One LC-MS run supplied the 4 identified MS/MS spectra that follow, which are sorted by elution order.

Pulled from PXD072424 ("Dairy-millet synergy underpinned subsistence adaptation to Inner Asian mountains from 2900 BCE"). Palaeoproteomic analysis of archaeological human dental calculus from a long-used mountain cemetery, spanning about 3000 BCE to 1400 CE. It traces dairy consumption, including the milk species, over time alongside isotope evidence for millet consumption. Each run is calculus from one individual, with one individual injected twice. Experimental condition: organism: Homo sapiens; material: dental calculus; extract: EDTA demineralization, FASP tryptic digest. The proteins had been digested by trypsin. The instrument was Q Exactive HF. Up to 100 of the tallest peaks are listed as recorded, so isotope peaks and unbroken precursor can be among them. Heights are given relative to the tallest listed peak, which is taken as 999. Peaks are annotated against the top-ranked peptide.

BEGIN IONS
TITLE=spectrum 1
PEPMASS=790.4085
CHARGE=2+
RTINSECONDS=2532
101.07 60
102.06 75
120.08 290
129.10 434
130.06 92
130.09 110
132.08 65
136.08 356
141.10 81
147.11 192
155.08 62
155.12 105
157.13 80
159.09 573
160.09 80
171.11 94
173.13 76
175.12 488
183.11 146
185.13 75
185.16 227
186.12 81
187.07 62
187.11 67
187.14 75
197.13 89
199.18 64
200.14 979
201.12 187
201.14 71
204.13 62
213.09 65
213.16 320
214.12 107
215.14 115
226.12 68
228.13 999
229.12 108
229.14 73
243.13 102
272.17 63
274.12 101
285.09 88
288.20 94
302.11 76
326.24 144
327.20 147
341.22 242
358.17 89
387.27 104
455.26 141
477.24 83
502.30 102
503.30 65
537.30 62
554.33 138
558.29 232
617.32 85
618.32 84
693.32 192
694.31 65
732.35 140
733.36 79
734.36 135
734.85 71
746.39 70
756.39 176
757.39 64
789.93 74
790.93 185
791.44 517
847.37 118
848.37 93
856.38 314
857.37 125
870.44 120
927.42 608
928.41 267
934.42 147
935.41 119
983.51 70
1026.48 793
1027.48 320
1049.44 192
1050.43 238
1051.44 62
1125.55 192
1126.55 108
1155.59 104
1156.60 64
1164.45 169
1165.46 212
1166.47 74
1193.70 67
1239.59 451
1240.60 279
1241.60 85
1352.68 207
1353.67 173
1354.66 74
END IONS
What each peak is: y1 = 175.12; y4 = 477.24; y6 = 693.32; y7 = 856.38; y8 = 927.42; y9 = 1026.48; y10 = 1125.55; y11 = 1239.59; y12 = 1352.68; b2 = 228.13; b3 = 341.22; b4 = 455.26; b5 = 554.33; b5-NH3 = 537.30; a2 = 200.14; int VA = 171.11; int NV-CO = 186.12; int NV = 214.12; int INV = 327.20; Imm-E = 102.06; Imm-Y = 136.08; a2 isotope = 201.14; b2 isotope = 229.14; y6 isotope = 694.31; y7 isotope = 857.37; y8 isotope = 928.41; y9 isotope = 1027.48; y10 isotope = 1126.55; y11 isotope = 1240.60; y11 2nd isotope = 1241.60; y12 isotope = 1353.67; y12 2nd isotope = 1354.66
Ranking:
1. NIINVVAYSENTSR (high)
Molecular formula: C67H110N20O24; Cleavages seen: 9 of 13

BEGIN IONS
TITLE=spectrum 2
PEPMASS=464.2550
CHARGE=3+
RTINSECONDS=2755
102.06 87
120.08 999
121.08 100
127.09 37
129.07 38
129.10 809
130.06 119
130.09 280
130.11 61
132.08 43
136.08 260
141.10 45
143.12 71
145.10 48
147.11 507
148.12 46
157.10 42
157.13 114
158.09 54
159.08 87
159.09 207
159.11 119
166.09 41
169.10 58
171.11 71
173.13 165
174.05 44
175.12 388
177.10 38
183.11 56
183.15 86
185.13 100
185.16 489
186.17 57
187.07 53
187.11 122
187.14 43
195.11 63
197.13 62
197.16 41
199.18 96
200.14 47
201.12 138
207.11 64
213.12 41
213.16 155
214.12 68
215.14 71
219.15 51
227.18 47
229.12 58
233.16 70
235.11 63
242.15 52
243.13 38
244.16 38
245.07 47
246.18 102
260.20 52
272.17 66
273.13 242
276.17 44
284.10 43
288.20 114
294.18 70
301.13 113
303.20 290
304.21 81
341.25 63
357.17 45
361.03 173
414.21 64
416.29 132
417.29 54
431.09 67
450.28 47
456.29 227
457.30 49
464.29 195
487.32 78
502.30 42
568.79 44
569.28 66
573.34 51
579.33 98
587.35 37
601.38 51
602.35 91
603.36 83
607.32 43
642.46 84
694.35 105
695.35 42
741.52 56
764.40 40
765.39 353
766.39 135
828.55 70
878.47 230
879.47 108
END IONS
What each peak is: y1 = 175.12; y3 = 450.28; y4 = 579.33; y5 = 694.35; y6 = 765.39; y7 = 878.47; b2 = 213.16; y1-NH3 = 158.09; a2 = 185.16; int NWL = 414.21; Imm-E = 102.06; Imm-F = 120.08; Imm-W = 159.09; Imm-F isotope = 121.08; a2 isotope = 186.17; y5 isotope = 695.35; y6 isotope = 766.39; y7 isotope = 879.47
Ranking:
1. IVNWLADEFKR (high)
Molecular formula: C65H99N17O17; Cleavages seen: 7 of 10

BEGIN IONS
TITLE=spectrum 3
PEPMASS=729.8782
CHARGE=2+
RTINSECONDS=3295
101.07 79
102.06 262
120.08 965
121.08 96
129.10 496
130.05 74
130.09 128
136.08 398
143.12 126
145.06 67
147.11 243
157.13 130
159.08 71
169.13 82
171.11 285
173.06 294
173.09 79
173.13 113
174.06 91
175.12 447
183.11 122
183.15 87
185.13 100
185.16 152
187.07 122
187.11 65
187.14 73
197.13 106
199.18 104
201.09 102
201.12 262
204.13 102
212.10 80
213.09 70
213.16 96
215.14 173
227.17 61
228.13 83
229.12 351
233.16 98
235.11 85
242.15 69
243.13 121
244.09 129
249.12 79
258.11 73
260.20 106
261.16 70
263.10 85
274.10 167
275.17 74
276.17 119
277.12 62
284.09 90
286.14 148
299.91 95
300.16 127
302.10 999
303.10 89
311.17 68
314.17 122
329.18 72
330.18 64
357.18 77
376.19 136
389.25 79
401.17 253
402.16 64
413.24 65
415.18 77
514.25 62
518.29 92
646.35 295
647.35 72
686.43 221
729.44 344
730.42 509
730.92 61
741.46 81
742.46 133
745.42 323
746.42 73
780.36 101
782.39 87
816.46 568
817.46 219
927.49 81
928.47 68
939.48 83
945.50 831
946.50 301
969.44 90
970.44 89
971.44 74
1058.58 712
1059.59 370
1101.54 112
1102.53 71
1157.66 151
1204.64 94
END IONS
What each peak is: y1 = 175.12; y2 = 276.17; y3 = 389.25; y4 = 518.29; y5 = 646.35; y6 = 745.42; y7 = 816.46; y8 = 945.50; y9 = 1058.58; y10 = 1157.66; b2 = 173.06; b3 = 302.10; b4 = 401.17; b5 = 514.25; y8-H2O = 927.49; y8-NH3 = 928.47; b3-H2O = 284.09; a2 = 145.06; a3 = 274.10; int GEV = 286.14; int EAV = 300.16; int LEA = 314.17; int VQE = 357.18; int VLEA = 413.24; Imm-Q = 101.07; Imm-E = 102.06; b3 isotope = 303.10; b4 isotope = 402.16; y6 isotope = 746.42; y7 isotope = 817.46; y8 isotope = 946.50; y9 isotope = 1059.59
Ranking:
1. DGEVLEAVQELTR (high)
Molecular formula: C61H103N17O24; Cleavages seen: 11 of 12

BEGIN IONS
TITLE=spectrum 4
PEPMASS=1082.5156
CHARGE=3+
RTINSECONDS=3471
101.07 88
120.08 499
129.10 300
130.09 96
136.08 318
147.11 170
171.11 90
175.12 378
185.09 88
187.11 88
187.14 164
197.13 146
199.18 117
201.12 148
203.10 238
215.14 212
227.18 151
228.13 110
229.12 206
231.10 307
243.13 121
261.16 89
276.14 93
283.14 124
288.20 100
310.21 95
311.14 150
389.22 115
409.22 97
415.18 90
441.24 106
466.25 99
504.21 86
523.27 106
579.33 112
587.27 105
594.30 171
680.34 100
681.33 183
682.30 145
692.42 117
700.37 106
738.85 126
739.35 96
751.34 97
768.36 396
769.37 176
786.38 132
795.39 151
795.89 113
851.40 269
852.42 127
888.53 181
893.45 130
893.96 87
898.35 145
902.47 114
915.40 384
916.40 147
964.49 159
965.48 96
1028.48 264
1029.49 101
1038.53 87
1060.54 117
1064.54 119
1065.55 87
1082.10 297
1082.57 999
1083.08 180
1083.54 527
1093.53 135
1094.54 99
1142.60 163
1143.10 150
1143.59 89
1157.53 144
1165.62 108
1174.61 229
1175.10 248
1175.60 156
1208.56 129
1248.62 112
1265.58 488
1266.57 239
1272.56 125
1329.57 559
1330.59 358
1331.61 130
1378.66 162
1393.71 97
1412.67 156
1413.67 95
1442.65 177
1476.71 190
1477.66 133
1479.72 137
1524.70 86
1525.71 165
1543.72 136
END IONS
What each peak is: y1 = 175.12; y3 = 409.22; y4 = 523.27; y5 = 594.30; y6 = 681.33; y7 = 768.36; y8 = 915.40; y9 = 1028.48; y10 = 1157.53; y11 = 1272.56; y12 = 1329.57; y13 = 1442.65; y14 = 1543.72; y21 2+ = 1174.61; b2 = 231.10; b7 = 751.34; b8 = 898.35; b12 2+ = 682.30; b13 2+ = 738.85; b14 2+ = 795.39; y8-CH4SO = 851.40; y9-CH4SO = 964.49; y10-CH4SO = 1093.53; y11-CH4SO = 1208.56; y12-CH4SO = 1265.58; y13-CH4SO = 1378.66; y14-H2O = 1525.71; y21-CH4SO 2+ = 1142.60; b5-H2O = 504.21; b14-H2O 2+ = 786.38; b16-H2O 2+ = 893.45; a2 = 203.10; int IGDE = 415.18; int PPRD = 466.25; int PPRDI = 579.33; Imm-Q = 101.07; Imm-F = 120.08; b13 2+ isotope = 739.35; y7 isotope = 769.37; b14 2+ isotope = 795.89; b16-H2O 2+ isotope = 893.96; y8 isotope = 916.40; y9 isotope = 1029.49; y21-CH4SO 2+ isotope = 1143.10; y21-CH4SO 2+ 2nd isotope = 1143.59; y21 2+ isotope = 1175.10; y21 2+ 2nd isotope = 1175.60; y12-CH4SO isotope = 1266.57
Ranking:
1. TESGFTQM[Oxidation]PPRDILLTIGDEIM[Oxidation]SSANSFR (high)
Molecular formula: C138H221N37O49S2; Cleavages seen: 19 of 28